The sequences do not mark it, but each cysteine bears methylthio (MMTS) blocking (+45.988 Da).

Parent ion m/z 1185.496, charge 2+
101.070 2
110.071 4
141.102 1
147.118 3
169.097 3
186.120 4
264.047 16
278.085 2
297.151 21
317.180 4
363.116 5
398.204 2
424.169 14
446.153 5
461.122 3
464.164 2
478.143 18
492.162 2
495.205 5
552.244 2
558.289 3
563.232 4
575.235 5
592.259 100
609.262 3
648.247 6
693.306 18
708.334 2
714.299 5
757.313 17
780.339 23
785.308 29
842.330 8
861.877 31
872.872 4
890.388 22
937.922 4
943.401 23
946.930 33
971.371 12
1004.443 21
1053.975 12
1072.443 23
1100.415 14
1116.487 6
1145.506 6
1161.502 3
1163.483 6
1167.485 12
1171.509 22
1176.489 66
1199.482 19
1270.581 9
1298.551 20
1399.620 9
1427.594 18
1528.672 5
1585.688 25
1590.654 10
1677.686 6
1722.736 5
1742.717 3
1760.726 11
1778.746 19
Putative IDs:
* CNVDLGHGEEVVEYSTPAQCK (prob. 99%)
Mods: only the fixed ones
Chemical formula: C97H152N26O35S4
Calculated mass: 2368.9796 Da
Bond coverage: 17 of 20
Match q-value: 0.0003
Peak annotations: y3 424.17, y4 495.21, y5 592.26, y6 693.31, y7 780.34, y8 943.40, y9 1072.44, y10 1171.51, y11 1270.58, y12 1399.62, y13 1528.67, y14 1585.69, y15 1722.74, y15(2+) 861.88, y16(2+) 890.39, y17(2+) 946.93, y18(2+) 1004.44, y19(2+) 1053.98, b2 264.05, b3 363.12, b4 478.14, b6 648.25, b7 785.31, b8 842.33, b9 971.37, b10 1100.42, b11 1199.48, b12 1298.55, b13 1427.59, b13(2+) 714.30, b14 1590.65, b15 1677.69, b16 1778.75, y5-NH3 575.24, y17-H2O(2+) 937.92, b16-H2O 1760.73, a7 757.31, p-H2O(2+) 1176.49, internal PA-CO 141.10, internal PA 169.10, internal TPAQ 398.20, internal PAQC 446.15, immonium Q 101.07, immonium H 110.07

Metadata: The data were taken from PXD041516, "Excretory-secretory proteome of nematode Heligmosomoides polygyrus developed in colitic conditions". The sample analysed here came from Heligmosomoides polygyrus bakeri. Conditions of this sample: material: excretory-secretory products; time: L4 stage (6 days post infection). Digestion: trypsin. Mass spectrometer: LTQ Orbitrap Elite.